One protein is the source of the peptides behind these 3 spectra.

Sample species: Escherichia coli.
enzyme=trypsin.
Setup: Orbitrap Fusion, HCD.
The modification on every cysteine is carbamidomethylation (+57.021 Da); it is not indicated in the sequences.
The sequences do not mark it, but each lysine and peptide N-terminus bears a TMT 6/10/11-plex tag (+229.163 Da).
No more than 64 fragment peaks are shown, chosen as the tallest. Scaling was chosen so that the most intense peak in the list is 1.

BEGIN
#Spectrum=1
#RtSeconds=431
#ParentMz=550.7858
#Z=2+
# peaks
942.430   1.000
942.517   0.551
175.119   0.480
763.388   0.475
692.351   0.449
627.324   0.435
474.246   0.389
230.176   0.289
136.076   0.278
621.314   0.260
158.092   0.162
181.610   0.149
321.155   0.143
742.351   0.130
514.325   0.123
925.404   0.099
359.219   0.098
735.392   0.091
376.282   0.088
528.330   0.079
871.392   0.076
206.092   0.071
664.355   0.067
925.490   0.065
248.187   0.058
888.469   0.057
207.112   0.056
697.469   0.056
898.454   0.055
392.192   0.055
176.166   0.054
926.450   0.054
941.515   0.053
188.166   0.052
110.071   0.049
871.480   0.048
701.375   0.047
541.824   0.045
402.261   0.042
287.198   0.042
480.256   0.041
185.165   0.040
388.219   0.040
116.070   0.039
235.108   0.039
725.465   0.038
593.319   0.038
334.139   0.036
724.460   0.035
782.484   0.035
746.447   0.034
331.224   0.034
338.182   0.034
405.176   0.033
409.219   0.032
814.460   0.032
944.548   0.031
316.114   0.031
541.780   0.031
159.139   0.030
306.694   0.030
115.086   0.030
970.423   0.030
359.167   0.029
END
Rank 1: EDFAAYR
Estimated probability: 0.99
Assignments:
y1 175.119
y2 338.182
y3 409.219
y4 480.256
y5 627.324
y6 742.351
b1 359.219
b2 474.246
b3 621.314
b4 692.351
b5 763.388
b6 926.450
y1-NH3 158.092
y2-NH3 321.155
y3-NH3 392.192
a1 331.224
a3 593.319
a4 664.355
a5 735.392
a6 898.454
precursor-H2O 2+ 541.780
int AY-CO 207.112
int AY 235.108
int DFA 334.139
int DFAA 405.176
immonium Y 136.076

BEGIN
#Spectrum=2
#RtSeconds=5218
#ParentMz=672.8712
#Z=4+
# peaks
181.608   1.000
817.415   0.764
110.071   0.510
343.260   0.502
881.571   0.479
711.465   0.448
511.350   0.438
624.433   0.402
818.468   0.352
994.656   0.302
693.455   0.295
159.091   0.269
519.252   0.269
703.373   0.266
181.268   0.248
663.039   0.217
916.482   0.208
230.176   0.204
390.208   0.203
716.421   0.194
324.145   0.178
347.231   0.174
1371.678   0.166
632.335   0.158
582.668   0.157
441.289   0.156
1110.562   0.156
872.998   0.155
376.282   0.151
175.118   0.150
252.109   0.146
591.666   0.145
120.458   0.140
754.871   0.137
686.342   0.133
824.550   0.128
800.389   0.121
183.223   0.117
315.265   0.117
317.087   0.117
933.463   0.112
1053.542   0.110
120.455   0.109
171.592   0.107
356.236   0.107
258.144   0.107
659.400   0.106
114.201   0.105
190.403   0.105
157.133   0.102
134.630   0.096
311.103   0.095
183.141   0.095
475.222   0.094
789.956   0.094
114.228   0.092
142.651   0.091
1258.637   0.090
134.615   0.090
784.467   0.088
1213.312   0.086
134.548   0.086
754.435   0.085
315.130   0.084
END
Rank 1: LPALSLGLWHNFGHVNALESQR
Estimated probability: 0.99
Assignments:
y1 175.118
y3 390.208
y4 519.252
y5 632.335
y6 703.373
y7 817.415
y8 916.482
y9 1053.542
y10 1110.562
y12 1371.678
y12 2+ 686.342
y13 2+ 754.871
b1 343.260
b3 511.350
b4 624.433
b5 711.465
b6 824.550
b7 881.571
b8 994.656
b10 2+ 659.400
b11 2+ 716.421
b12 2+ 789.956
b13 2+ 818.468
b14 3+ 591.666
y7-NH3 800.389
b5-H2O 693.455
a1 315.265
int HN 252.109
int SLG 258.144
int WH 324.145
immonium H 110.071
immonium W 159.091

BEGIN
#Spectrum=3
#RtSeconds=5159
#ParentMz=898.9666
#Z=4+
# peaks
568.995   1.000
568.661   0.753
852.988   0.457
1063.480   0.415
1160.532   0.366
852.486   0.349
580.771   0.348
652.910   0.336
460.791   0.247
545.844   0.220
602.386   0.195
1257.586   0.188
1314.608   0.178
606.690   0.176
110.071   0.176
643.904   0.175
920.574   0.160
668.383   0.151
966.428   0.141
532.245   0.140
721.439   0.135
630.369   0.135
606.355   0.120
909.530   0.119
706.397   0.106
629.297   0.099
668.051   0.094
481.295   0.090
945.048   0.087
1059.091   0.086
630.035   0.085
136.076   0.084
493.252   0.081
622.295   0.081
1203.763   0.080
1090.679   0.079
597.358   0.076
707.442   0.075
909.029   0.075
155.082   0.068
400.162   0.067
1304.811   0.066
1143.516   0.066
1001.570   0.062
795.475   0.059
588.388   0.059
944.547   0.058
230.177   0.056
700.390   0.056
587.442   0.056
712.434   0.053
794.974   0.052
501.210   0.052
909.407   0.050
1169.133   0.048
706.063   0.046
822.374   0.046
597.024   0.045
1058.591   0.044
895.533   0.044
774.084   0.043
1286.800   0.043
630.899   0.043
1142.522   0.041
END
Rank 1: KAFDLGITHFDLANNYGPPPGSAEENFGR
Estimated probability: 0.99
Assignments:
y4 493.252
y5 622.295
y7 822.374
y8 909.407
y9 966.428
y10 1063.480
y10 2+ 532.245
y11 1160.532
y11 2+ 580.771
y12 1257.586
y12 2+ 629.297
y13 1314.608
b1 587.442
b4 920.574
b4 2+ 460.791
b6 1090.679
b6 2+ 545.844
b7 1203.763
b7 2+ 602.386
b8 1304.811
b8 2+ 652.910
b9 2+ 721.439
b9 3+ 481.295
b10 2+ 794.974
b11 2+ 852.486
b11 3+ 568.661
b12 2+ 909.029
b12 3+ 606.355
b13 2+ 944.547
b13 3+ 630.035
b14 2+ 1001.570
b14 3+ 668.051
b15 2+ 1058.591
b15 3+ 706.063
y11-H2O 1142.522
y11-NH3 1143.516
b8-H2O 1286.800
b8-H2O 2+ 643.904
b9-H2O 2+ 712.434
int GP 155.082
int HFD 400.162
int THFD 501.210
immonium H 110.071
immonium Y 136.076
b11 3+ iso1 568.995
b12 3+ iso1 606.690
b13 3+ iso1 630.369
b14 3+ iso1 668.383
b15 3+ iso1 706.397
b10 2+ iso1 795.475
b11 2+ iso1 852.988
b12 2+ iso1 909.530
b13 2+ iso1 945.048
b15 2+ iso1 1059.091

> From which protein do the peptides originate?
L-glyceraldehyde 3-phosphate reductase (gpr, Q8X529).

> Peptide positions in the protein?
LPALSLGLWHNFGHVNALESQR (25-46), KAFDLGITHFDLANNYGPPPGSAEENFGR (51-79), EDFAAYR (83-89).

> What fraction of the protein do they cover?
58 of 346 residues (17%).